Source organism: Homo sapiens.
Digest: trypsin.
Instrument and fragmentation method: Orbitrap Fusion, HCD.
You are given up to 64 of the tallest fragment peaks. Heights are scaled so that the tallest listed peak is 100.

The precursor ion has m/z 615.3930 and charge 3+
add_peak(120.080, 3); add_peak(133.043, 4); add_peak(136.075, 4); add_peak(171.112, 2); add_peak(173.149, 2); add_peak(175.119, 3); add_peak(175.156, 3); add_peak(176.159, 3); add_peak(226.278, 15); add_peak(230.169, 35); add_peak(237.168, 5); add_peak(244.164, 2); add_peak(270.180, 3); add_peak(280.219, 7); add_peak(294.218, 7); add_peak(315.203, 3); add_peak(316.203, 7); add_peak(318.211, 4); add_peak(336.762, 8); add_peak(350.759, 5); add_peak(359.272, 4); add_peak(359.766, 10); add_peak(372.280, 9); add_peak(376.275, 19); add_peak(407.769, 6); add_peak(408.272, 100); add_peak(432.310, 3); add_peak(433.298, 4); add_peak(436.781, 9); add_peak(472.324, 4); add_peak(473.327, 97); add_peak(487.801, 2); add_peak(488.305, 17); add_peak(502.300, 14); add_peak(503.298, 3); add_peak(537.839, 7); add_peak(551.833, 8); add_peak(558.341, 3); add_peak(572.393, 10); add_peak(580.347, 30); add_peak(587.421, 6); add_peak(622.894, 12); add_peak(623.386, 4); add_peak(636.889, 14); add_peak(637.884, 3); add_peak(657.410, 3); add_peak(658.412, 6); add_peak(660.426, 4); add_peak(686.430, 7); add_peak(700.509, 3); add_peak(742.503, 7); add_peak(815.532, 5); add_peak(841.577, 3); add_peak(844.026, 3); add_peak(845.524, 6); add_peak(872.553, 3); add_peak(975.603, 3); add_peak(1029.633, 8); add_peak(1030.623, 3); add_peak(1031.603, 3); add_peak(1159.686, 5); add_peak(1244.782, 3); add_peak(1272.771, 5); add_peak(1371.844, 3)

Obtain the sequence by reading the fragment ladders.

Precursor neutral mass is 1843.157 Da (m/z 615.3930, charge state 3+).

With water plus a proton (19.018) as the starting point, the y ladder from the C-terminus reads:
y1 376.275: +357.257 = K(+229.16)
y2 473.327: +97.052 = P
y3 572.393: +99.066 = V
y5 742.503: +170.110 = a gap that could be A + V, or G + L/I
y6 841.577: +99.074 = V
y8 1029.633: +188.056 = a gap that could be G + M
Intact peptide (MH+) less the final y ion: 814.53 = a gap of unknown composition

Here is the b series, read from the N-terminus and starting from a proton (1.007):
b1 587.421: +586.414 = K(+229.16) with the terminal +229.16
b2 700.509: +113.088 = L/I
b3 815.532: +115.023 = a gap consistent with D
b4 872.553: +57.021 = G
b? 1159.686: +287.133 = a gap that could be M + R, or T + W
b? 1272.771: +113.085 = L/I
b? 1371.844: +99.073 = V
Final b -> MH+ less water: 454.31 = a gap that could be K(+229.16) + P

Joining the ladders at b 872.553 and y 841.577: 131.04 = M
Joining the ladders at b 1159.686 and y 742.503: 57.02 = G

Sequence with mass gaps: [TMT6plex]-K[TMT6plex]L[115.023]GMVGLVPK[TMT6plex]. Read L as L or I.

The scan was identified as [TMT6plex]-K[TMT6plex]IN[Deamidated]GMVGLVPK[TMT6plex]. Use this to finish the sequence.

115.023 = N[Deamidated] (calculated 115.027)
The peptide's calculated mass is 1843.157 Da.

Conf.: confident
Assignments: 408.27 -> b3^2, 473.33 -> y2, 230.17 -> cleaved tag, 580.35 -> b7^2, 376.28 -> y1, 502.30 -> b5^2, 636.89 -> b8^2, 572.39 -> y3, 436.78 -> b4^2, 551.83 -> b6^2, 1029.63 -> y8, 686.43 -> b9^2, 294.22 -> b1^2, 742.50 -> y5, 587.42 -> b1, 350.76 -> b2^2, 1159.69 -> b7, 815.53 -> b3, 1272.77 -> b8, 237.17 -> y2^2, 1371.84 -> b9, 1244.78 -> a8, 841.58 -> y6, 872.55 -> b4, 270.18 -> int VGL, 700.51 -> b2, 171.11 -> int GL